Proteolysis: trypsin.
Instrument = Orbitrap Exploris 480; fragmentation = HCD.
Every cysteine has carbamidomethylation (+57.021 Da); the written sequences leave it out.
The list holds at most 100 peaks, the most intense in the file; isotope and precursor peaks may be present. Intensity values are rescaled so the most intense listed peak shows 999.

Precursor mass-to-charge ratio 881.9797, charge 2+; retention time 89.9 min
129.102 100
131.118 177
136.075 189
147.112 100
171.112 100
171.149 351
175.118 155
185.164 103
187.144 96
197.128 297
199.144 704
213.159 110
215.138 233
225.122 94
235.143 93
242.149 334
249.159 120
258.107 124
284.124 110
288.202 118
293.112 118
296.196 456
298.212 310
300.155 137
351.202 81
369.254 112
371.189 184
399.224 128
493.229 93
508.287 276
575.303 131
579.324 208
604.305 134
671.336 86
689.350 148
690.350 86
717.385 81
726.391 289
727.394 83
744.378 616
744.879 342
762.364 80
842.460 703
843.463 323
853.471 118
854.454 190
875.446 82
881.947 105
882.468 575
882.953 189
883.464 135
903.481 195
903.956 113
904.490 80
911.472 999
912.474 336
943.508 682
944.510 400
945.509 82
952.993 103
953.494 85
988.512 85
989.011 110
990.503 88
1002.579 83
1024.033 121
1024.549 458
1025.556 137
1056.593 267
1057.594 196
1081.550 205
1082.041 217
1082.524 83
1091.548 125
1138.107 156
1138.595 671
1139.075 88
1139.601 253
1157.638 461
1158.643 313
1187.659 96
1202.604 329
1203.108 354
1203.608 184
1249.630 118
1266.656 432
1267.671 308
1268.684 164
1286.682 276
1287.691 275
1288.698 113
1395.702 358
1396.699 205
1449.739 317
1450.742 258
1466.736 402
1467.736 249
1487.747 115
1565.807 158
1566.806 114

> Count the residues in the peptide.
Its length is 16 residues.

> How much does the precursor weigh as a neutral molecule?
1761.945 Da, the result of (m/z minus 1.00728) times 2.

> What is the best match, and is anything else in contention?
{"ITVYETITPAVADLEK": "very high"}

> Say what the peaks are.
y8: 842.460
y9: 943.508
y11: 1157.638
b3-H2O: 296.196
y9 13C: 944.510
internal AVA: 242.149
y8 13C: 843.463
y13: 1449.739
y11 13C: 1158.643
b2-H2O: 197.128
y12: 1286.682
y12 13C: 1287.691
y10: 1056.593
y13 13C: 1450.742
b2: 215.138
y11++: 579.324
y10 13C: 1057.594
b8-H2O: 903.481
imm Y: 136.075
b6-H2O: 689.350
internal ADL: 300.155
y5: 575.303
internal VADL: 399.224
y12 13C2: 1288.698
y1: 147.112
y1-H2O: 129.102
a2: 187.144
internal TVYE: 493.229
b6-H2O 13C: 690.350
y9 13C2: 945.509
b8-H2O 13C: 904.490
Likely interfering peptide: VVVAEQNLGQFAGYLR (2+, m/z 882.48): y1 175.118, b2 199.144, y2 288.202, b3 298.212, y4 508.287, y6 726.391, b8 853.471, y7 854.454, y8 911.472, y9 1024.549, y10 1138.595, y11 1266.656, y12 1395.702, y13 1466.736, y14 1565.807